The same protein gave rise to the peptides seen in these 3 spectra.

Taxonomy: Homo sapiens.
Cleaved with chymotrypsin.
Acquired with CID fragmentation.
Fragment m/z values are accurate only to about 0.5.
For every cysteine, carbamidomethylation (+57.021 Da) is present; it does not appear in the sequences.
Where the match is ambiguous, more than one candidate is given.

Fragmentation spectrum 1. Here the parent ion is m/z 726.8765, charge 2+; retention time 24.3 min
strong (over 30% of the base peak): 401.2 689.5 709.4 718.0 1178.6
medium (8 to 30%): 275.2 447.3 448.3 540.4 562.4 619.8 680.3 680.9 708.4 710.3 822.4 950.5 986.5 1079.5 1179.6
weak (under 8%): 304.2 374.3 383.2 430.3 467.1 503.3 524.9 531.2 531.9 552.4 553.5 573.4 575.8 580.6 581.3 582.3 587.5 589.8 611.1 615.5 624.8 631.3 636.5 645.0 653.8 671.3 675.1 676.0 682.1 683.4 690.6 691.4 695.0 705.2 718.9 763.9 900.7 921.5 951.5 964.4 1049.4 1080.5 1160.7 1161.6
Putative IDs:
#1 TLDHNQLQEVKAG (99%)
Peaks accounted for: y3 at 275.2, y4 at 374.3, b4 at 467.1, y5 at 503.3, b9++ at 540.4, y10++ at 562.4, b5 at 581.3, y11++ at 619.8, y6 at 631.3, b12++ at 689.5, b6 at 709.4, b6 isotope at 710.3, precursor-H2O++ at 718.0, b7 at 822.4, b8 at 950.5, b8 isotope at 951.5, y9 at 986.5, b9 at 1079.5, b9 isotope at 1080.5, b10-NH3 at 1161.6, b10 at 1178.6, b10 isotope at 1179.6

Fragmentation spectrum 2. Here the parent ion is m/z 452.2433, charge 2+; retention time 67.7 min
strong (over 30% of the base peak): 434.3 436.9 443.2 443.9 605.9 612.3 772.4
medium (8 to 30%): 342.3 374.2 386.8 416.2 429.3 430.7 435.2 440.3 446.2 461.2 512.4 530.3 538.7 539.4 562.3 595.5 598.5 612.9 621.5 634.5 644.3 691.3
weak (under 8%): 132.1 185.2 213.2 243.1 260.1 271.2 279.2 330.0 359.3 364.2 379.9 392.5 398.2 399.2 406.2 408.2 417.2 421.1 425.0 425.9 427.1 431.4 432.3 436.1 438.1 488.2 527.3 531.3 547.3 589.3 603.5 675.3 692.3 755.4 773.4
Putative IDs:
#1 LDLTSNQL (95%)
Peaks accounted for: y1 at 132.1, y2-NH3 at 243.1, y2 at 260.1, b3 at 342.3, y3 at 374.2, y4 at 461.2, b5-H2O at 512.4, b5 at 530.3, b5 isotope at 531.3, y5 at 562.3, b6 at 644.3, y6 at 675.3, b7-NH3 at 755.4, b7 at 772.4

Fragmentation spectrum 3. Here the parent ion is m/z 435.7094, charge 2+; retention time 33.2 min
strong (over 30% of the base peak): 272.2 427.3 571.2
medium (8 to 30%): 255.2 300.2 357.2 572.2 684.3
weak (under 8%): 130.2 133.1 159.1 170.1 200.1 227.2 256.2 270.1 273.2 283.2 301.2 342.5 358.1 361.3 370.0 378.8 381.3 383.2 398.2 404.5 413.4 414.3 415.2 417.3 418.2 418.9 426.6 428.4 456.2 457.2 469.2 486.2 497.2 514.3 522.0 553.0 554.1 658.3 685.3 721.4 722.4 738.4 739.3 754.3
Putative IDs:
#1 WLDVSHN (99%)
Peaks accounted for: y1 at 133.1, a2 at 272.2, b2-NH3 at 283.2, b2 at 300.2, y3 at 357.2, y3 isotope at 358.1, b3-NH3 at 398.2, b3 at 415.2, y4 at 456.2, y4 isotope at 457.2, b4 at 514.3, y5 at 571.2, y5 isotope at 572.2, y6 at 684.3, y6 isotope at 685.3, b6-NH3 at 721.4, b6-NH3 isotope at 722.4, b6 at 738.4

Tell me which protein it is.
Insulin-like growth factor-binding protein complex acid labile subunit (IGFALS, P35858).

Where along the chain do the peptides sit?
TLDHNQLQEVKAG (344-356), LDLTSNQL (439-446), WLDVSHN (486-492).

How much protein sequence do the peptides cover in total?
The coverage comes to 28 of 605 residues, or 5%.